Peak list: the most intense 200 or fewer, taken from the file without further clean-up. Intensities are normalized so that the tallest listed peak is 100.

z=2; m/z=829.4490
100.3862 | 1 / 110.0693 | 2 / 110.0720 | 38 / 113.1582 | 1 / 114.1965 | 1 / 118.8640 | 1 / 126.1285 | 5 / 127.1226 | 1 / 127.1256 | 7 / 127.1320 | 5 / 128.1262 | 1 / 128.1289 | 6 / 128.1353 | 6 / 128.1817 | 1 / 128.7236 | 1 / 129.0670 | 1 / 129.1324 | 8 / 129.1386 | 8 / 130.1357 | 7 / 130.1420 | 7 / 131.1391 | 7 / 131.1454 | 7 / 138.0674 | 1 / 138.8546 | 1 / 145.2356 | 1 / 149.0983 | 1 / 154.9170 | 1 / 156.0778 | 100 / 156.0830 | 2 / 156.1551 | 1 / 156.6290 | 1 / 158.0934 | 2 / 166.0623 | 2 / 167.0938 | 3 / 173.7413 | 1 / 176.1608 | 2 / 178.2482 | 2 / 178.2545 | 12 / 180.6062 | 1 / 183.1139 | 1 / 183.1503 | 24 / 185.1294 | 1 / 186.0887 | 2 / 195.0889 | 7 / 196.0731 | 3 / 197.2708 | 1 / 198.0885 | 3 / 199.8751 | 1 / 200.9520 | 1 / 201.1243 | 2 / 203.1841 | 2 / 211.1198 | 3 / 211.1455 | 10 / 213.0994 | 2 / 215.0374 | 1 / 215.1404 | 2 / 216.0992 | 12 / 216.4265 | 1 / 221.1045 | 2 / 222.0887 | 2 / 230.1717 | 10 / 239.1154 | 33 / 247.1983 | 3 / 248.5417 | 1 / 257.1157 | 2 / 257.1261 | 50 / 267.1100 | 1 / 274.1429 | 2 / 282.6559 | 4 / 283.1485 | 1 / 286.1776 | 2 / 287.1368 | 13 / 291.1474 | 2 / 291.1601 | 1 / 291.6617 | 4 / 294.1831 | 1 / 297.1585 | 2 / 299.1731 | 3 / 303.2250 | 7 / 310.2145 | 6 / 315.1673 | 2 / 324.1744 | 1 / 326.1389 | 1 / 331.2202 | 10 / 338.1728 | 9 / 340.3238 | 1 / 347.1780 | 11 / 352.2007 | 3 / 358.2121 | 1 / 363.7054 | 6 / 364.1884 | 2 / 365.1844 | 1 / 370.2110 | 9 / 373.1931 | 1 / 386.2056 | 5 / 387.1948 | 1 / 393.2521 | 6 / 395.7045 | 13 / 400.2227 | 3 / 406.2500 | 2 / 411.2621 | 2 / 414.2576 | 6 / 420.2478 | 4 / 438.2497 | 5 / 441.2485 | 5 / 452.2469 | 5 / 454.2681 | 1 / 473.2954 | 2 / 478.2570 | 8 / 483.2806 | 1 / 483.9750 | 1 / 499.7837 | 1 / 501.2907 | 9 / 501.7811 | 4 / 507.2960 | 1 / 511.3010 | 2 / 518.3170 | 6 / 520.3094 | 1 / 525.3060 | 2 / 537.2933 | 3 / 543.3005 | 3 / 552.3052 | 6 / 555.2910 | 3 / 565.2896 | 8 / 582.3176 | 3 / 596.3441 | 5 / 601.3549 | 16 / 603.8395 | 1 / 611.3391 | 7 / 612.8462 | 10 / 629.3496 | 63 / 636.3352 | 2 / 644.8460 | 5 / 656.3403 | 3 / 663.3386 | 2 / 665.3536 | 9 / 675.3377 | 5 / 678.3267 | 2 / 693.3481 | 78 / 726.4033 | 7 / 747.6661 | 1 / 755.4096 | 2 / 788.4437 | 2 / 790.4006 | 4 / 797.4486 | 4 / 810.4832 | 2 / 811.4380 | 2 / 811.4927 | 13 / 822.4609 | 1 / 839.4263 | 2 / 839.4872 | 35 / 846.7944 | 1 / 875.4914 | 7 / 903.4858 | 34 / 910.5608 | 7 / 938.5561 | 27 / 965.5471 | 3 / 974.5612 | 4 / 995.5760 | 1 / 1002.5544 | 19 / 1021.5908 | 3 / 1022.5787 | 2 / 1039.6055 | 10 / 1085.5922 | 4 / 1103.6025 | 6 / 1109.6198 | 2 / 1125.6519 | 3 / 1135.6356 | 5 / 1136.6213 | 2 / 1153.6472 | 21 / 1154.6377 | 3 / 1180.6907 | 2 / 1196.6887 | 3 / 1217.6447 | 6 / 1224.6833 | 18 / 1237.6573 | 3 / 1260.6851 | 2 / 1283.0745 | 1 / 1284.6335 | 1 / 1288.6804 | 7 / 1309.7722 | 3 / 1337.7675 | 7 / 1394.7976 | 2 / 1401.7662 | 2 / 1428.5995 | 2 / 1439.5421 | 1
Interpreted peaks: 156.0778 y(1) +H, 257.1261 y(2) +T, 370.2110 y(3) +L, 441.2485 y(4) +A, 555.2910 y(5) +N, 656.3403 y(6) +T, 755.4096 y(7) +V, 965.5471 y(9) +PI, 483.2806 y(9)^2, 331.2202 b(1) +[TMT6plex]-T, 478.2570 b(2) +M[Oxidation], 565.2896 b(3) +S, 693.3481 b(4) +Q, 790.4006 b(5) +P, 903.4858 b(6) +I, 1002.5544 b(7) +V, 1103.6025 b(8) +T, 1217.6447 b(9) +N, 1288.6804 b(10) +A, 1401.7662 b(11) +L, 138.0674 y(1)-18, 239.1154 y(2)-18, 352.2007 y(3)-18, 414.2576 b(2)-64, 501.2907 b(3)-64, 629.3496 b(4)-64, 675.3377 b(4)-18, 726.4033 b(5)-64, 839.4872 b(6)-64, 938.5561 b(7)-64, 1039.6055 b(8)-64, 1085.5922 b(8)-18, 1153.6472 b(9)-64, 1224.6833 b(10)-64, 1337.7675 b(11)-64, 303.2250 a(1), 537.2933 a(3), 665.3536 a(4), 875.4914 a(6), 974.5612 a(7), 1260.6851 a(10), 797.4486 parent-64^2, 158.0934 internal NA-28, 183.1139 internal VT-18, 183.1503 internal PI-28, 185.1294 internal AL, 186.0887 internal NA, 198.0885 internal SQ-18, 201.1243 internal VT, 211.1455 internal PI, 215.1404 internal LT, 216.0992 internal SQ, 286.1776 internal ALT, 287.1368 internal TNA, 297.1585 internal VTN-18, 299.1731 internal NAL, 310.2145 internal PIV, 315.1673 internal VTN, 386.2056 internal VTNA, 400.2227 internal TNAL, 411.2621 internal PIVT, 525.3060 internal PIVTN, 596.3441 internal PIVTNA, 110.0720 imm H, 230.1717 whole tag, 126.1285 reporter ion, 127.1226 reporter ion, 127.1256 reporter ion, 127.1320 reporter ion, 128.1262 reporter ion, 128.1289 reporter ion, 128.1353 reporter ion, 129.1324 reporter ion, 129.1386 reporter ion, 130.1357 reporter ion, 130.1420 reporter ion, 131.1391 reporter ion, 131.1454 reporter ion
Leading candidate: [TMT6plex]-TM[Oxidation]SQPIVTNALTH
How sure: 0.99
Chemical formula: C68[13C]4H121N18[15N]O23S; Theoretical neutral mass: 1656.8708 Da; Precursor mass error: +7.6 ppm; From protein: Aminotransferase class I and II (Dhaf_2948, B8FYP8); Location: 112-124; Protein's organism: Desulfitobacterium hafniense; Observed mass: 1656.883 Da; Residues whose order the peaks leave open: none

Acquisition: The analysed material came from Desulfitobacterium hafniense DCB-2. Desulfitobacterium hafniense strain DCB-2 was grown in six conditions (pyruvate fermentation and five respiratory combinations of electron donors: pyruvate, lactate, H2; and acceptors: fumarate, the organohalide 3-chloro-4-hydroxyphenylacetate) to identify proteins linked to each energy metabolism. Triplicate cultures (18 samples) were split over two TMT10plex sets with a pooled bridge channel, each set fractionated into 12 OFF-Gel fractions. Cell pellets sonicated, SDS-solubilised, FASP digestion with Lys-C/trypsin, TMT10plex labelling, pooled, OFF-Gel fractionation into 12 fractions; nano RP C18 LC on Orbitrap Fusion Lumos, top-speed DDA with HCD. The sample: strain: DCB-2; material: cells; extract: OFF-Gel peptide fraction; fraction: 10. Proteins were proteolysed with trypsin. Spectra were recorded on Orbitrap Fusion Lumos using HCD fragmentation.